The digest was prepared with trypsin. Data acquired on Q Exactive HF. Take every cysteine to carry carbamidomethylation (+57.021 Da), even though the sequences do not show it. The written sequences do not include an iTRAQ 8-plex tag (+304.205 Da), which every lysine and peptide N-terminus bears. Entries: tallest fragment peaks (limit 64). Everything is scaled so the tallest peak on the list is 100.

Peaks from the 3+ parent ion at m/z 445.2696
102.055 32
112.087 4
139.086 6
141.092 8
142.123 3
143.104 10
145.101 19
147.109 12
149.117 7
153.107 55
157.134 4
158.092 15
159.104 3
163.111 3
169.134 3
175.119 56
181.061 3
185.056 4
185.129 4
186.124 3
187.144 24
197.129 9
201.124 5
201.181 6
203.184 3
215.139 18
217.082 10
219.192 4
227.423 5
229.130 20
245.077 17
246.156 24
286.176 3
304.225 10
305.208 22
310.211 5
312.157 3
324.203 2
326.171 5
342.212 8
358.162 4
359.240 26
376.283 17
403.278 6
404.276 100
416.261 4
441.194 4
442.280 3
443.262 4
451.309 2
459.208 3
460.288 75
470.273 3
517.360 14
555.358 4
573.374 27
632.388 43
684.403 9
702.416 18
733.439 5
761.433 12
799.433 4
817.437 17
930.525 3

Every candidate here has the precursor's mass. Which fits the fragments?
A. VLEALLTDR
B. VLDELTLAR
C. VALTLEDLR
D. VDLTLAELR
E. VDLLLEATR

Answer: B
Matched b and y ions by option: 5 for A, 12 for B, 3 for C, 6 for D and 5 for E.

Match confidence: 0.99
Assignments: 102.055 imm. E | 112.087 imm. R-NH3 | 157.134 int(LA-CO) | 158.092 y1-NH3 | 175.119 y1 | 185.129 int(LA) | 187.144 int(LT-CO) | 197.129 int(LT-H2O) | 215.139 int(LT) | 217.082 int(DE-CO) | 229.130 y2-NH3 | 245.077 int(DE) | 246.156 y2 | 286.176 int(TLA) | 342.212 y3-NH3 | 358.162 int(LDE) | 359.240 y3 | 376.283 a1 | 404.276 b1 | 442.280 y4-H2O | 443.262 y4-NH3 | 459.208 int(DELT) | 460.288 y4 | 517.360 b2 | 555.358 y5-H2O | 573.374 y5 | 632.388 b3 | 684.403 y6-H2O | 702.416 y6 | 733.439 a4 | 761.433 b4 | 799.433 y7-H2O | 817.437 y7 | 930.525 y8